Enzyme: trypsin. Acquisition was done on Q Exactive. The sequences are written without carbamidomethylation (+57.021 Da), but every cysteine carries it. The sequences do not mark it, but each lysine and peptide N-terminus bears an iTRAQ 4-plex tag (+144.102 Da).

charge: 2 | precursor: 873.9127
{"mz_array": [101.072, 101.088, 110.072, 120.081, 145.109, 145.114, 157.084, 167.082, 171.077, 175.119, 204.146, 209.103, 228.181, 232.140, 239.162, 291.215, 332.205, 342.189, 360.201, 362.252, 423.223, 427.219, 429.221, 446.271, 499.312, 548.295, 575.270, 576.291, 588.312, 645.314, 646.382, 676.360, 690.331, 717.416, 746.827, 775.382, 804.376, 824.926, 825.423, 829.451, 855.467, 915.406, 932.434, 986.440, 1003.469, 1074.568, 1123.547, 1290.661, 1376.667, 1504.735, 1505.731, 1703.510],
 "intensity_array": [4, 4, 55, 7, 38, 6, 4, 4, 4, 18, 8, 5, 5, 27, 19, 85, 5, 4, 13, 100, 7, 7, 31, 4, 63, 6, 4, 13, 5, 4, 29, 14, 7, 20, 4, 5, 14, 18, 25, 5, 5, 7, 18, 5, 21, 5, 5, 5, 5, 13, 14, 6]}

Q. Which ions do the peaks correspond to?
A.
- 362.252: y2
- 291.215: y1
- 499.312: y3
- 110.072: imm. H
- 145.109: intact tag
- 429.221: b3-H3PO4
- 646.382: y4
- 232.140: b1
- 825.423: precursor-H3PO4++ isotope
- 1003.469: b8-H3PO4
- 717.416: y5
- 824.926: precursor-H3PO4++
- 932.434: b7-H3PO4
- 804.376: b6-H3PO4
- 576.291: b4-H3PO4
- 360.201: b2
- 204.146: a1
- 120.081: imm. F
- 690.331: b5-H3PO4
- 332.205: a2
- 209.103: internal-HA
- 101.072: imm. Q
- 342.189: b2-H2O

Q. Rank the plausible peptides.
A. SQS(ph)FNNQAFHAK
Probability: 99%
Alternative assignments: nothing close